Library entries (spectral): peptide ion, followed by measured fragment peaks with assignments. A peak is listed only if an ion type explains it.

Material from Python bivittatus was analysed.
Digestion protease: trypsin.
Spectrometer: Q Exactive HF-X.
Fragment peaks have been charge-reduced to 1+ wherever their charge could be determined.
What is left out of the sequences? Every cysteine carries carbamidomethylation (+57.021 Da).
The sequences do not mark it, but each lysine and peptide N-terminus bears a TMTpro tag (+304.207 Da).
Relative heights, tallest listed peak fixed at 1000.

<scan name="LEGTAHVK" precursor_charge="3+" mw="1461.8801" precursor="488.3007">
<masses>110.072 181.108 209.103 209.140 237.135 305.214 390.303 418.299 451.320 519.346 547.341 550.388 604.363 677.415 687.399 687.447 705.410 748.453 758.436 758.484 776.447 885.511 913.506 916.554 1012.573 1045.593 1462.886</masses>
<heights>1000 32 44 96 56 63 33 127 482 11 100 366 107 71 127 181 286 83 89 37 418 68 94 17 14 11 27</heights>
<assignment>"immonium H" "AH-28 internal" "AH internal" "HV-28 internal" "HV internal" "tag ion" "a1" "b1" "y1" "a2" "b2" "y2" "b3" "a4" "b4-18" "y3" "b4" "a5" "b5-18" "y4" "b5" "a6" "b6" "y6" "b7" "y7" "precursor"</assignment>
</scan>
Estimated probability: 99%

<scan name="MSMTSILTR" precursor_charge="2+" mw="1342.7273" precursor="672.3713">
<masses>112.087 158.092 175.119 259.140 276.167 305.214 372.224 389.250 408.260 436.255 502.334 523.287 589.367 654.329 690.412 755.375 821.452 824.397 842.406 908.486 937.480 955.491 1068.574 1343.734</masses>
<heights>44 75 374 85 43 126 50 29 40 77 38 61 47 68 33 66 35 193 201 147 59 112 35 1000</heights>
<assignment>"immonium R-17" "y1-17" "y1" "y2-17" "y2" "tag ion" "y3-17" "y3" "a1" "b1" "y4" "b2" "y5" "b3" "y6" "b4" "y7" "b5-18" "b5" "y8" "b6-18" "b6" "b7" "precursor"</assignment>
</scan>
Estimated probability: 99%

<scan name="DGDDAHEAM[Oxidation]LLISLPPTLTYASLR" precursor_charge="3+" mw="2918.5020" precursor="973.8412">
<masses>110.072 175.119 305.214 420.241 592.289 707.317 778.354 887.418 915.412 1016.459 1021.568 1044.455 1101.597 1115.492 1118.621 1198.529 1231.706 1244.518 1262.528 1300.722 1311.614 1318.737 1347.617 1357.602 1375.611 1424.697 1431.822 1460.701 1488.695 1544.905 1601.783 1657.986 1670.802 1741.020</masses>
<heights>106 47 27 26 35 114 110 47 172 48 105 302 67 433 1000 249 95 49 867 78 105 259 163 27 652 72 183 74 291 79 53 38 181 28</heights>
<assignment>"immonium H" "y1" "tag ion" "b1" "b3" "b4" "b5" "a6" "b6" "a7" "y9" "b7" "y10-17" "b8" "y10" "b9-64" "y11" "b9-18" "b9" "y12-18" "b10-64" "y12" "a10" "b10-18" "b10" "b11-64" "y13" "a11" "b11" "y14" "b12" "y15" "b13-18" "y16-64"</assignment>
</scan>
Estimated probability: 99%

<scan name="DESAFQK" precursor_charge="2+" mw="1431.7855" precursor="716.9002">
<masses>120.081 305.214 420.241 451.320 521.290 549.284 562.352 579.378 608.321 618.306 636.316 679.359 689.343 707.352 726.447 797.484 826.426 854.422 884.516 954.484 982.479 995.547 1013.560 1432.793</masses>
<heights>14 145 193 219 28 96 38 128 17 13 108 61 20 210 142 59 50 202 83 32 164 18 95 1000</heights>
<assignment>"immonium F" "tag ion" "b1" "y1" "a2" "b2" "y2-17" "y2" "a3" "b3-18" "b3" "a4" "b4-18" "b4" "y3" "y4" "a5" "b5" "y5" "a6" "b6" "y6-18" "y6" "precursor"</assignment>
</scan>
Estimated probability: 99%

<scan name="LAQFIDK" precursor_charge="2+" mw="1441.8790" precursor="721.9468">
<masses>120.081 305.215 390.304 418.299 451.320 489.336 566.347 589.399 617.395 679.432 736.469 764.464 826.500 877.547 954.559 992.575 1025.595</masses>
<heights>571 676 272 636 1000 332 316 51 438 204 96 333 229 222 93 346 233</heights>
<assignment>"immonium F" "tag ion" "a1" "b1" "y1" "b2" "y2" "a3" "b3" "y3" "a4" "b4" "y4" "b5" "y5" "b6" "y6"</assignment>
</scan>
Estimated probability: 99%